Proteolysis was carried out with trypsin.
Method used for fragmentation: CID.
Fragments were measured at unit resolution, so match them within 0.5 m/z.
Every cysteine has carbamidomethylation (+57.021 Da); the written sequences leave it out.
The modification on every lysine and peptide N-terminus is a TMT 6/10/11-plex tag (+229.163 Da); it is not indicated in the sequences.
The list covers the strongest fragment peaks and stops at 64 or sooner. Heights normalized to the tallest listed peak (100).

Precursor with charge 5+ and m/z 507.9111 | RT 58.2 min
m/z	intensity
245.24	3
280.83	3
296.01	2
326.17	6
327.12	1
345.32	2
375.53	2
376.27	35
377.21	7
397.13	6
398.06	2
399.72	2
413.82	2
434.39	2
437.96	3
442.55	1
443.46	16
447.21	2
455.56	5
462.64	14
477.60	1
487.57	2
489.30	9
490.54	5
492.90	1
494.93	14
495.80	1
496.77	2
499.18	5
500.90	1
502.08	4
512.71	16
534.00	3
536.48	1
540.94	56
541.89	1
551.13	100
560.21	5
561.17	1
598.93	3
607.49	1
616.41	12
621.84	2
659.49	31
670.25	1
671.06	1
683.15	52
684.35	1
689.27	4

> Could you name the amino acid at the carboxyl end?
It is lysine (K).

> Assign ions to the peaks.
  245.24 y2²⁺
  280.83 y3²⁺
  376.27 y1
  443.46 y6²⁺
  489.30 y2
  551.13 b10³⁺
  598.93 b8²⁺
  616.41 b12³⁺ or b3-H2O
  621.84 y7²⁺
  659.49 b13³⁺
  683.15 b14³⁺

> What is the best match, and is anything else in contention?
FQEHIIQAPKPVEAIK
Reliability: very strong

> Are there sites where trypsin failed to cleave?
The peptide contains none.